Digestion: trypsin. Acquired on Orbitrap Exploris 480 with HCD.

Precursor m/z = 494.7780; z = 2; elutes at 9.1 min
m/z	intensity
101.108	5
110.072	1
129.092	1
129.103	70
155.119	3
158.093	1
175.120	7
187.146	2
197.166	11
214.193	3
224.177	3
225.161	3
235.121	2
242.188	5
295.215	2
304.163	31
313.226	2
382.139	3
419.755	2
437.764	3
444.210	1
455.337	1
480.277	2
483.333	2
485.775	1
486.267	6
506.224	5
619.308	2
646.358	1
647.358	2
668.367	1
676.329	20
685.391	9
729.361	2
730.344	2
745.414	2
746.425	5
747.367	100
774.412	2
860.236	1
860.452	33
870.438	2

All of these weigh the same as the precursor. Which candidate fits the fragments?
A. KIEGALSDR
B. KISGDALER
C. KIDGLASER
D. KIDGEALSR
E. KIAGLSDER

Option E. Ion types: b and y; matched: 4 for A, 6 for B, 6 for C, 4 for D and 11 for E.

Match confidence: 0.99
Ions assigned: a1 at 101.108, y1-NH3 at 158.093, y1 at 175.120, a2 at 214.193, b2-H2O at 224.177, b2-NH3 at 225.161, b2 at 242.188, b3-H2O at 295.215, y2 at 304.163, b3 at 313.226, a5 at 455.337, b5 at 483.333, precursor-H2O 2+ at 485.775, precursor-NH3 2+ at 486.267, y4 at 506.224, y5 at 619.308, b7-NH3 at 668.367, y6 at 676.329, b7 at 685.391, y7-H2O at 729.361, y7-NH3 at 730.344, y7 at 747.367, y8 at 860.452